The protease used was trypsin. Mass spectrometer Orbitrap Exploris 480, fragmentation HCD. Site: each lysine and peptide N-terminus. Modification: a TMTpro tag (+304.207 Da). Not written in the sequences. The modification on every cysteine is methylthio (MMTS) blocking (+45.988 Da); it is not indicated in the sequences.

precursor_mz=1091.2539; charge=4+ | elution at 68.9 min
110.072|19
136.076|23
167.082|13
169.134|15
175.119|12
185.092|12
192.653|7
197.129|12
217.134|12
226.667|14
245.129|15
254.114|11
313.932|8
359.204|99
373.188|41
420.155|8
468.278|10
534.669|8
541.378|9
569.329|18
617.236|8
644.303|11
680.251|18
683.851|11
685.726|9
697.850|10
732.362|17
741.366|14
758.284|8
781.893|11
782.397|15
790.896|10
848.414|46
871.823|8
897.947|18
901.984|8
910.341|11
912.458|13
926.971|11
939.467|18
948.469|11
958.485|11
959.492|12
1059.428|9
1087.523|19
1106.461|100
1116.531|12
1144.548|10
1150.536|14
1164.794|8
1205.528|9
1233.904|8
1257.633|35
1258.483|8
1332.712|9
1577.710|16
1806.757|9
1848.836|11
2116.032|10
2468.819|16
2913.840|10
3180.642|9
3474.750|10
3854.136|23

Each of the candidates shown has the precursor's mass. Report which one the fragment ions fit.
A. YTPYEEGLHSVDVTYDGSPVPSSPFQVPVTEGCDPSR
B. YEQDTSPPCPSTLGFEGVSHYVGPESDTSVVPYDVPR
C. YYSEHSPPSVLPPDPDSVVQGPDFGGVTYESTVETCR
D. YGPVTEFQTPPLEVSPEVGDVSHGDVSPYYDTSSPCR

Candidate A. The number of matched b and y ions is 20 for A, 3 for B, 3 for C and 2 for D.

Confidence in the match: high, 99%
Annotation: 110.072 -> imm H | 136.076 -> imm Y | 167.082 -> internal SP-H2O | 169.134 -> internal PV-CO | 175.119 -> y1 | 185.092 -> internal SP | 197.129 -> internal PV | 217.134 -> internal PF-CO | 245.129 -> internal PF | 359.204 -> y3 | 373.188 -> internal PFQ | 468.278 -> b1 | 569.329 -> b2 | 644.303 -> internal PSSPFQ | 680.251 -> y6 | 697.850 -> b9 2+ | 732.362 -> b10-H2O 2+ | 741.366 -> b10 2+ | 781.893 -> b11-H2O 2+ | 782.397 -> b11-H2O 2+ M+1 | 790.896 -> b11 2+ | 848.414 -> b12 2+ | 897.947 -> b13 2+ | 910.341 -> y8 | 939.467 -> b14-H2O 2+ | 948.469 -> b14 2+ | 958.485 -> b5 | 959.492 -> b5 M+1 | 1087.523 -> b6 | 1106.461 -> y10 | 1144.548 -> b7 | 1150.536 -> b18-H2O 2+ | 1205.528 -> y11 | 1257.633 -> b8 | 1577.710 -> y14 | 1848.836 -> y17